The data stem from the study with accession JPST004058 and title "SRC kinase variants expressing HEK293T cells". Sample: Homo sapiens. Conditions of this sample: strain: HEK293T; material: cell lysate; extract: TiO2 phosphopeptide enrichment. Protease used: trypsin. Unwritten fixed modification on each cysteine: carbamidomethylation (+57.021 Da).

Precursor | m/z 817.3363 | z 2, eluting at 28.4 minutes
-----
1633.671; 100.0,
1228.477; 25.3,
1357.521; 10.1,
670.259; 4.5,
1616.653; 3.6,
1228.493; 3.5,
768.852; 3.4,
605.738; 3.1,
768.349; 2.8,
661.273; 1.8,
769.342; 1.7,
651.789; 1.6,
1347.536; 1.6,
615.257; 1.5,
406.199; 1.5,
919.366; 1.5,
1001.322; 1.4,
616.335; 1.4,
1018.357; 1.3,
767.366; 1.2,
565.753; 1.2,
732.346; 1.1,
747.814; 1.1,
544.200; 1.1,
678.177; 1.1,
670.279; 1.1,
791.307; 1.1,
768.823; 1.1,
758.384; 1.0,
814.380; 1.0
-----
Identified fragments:
  661.273 y4
  1018.357 y6
  1228.477 y8
  1357.521 y9
  406.199 b3
  616.335 b5
  1001.322 y6-NH3
  605.738 y8-H2O++
  670.259 y9-H2O++
  768.349 p-H3PO4++
  1633.671 p
  768.852 p-H3PO4++ 13C
Candidate sequences:
1) YLEPLY(ph)NDY(ph)RK - very likely, 90%
Modified residues: phosphorylation on Y6 and phosphorylation on Y9
Monoisotopic mass: 1632.6626 Da
Matched intensity: 85%
Cleavages seen: 4 of 10
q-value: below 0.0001
Organism: Homo sapiens
Precursor neutral mass: 1632.658 Da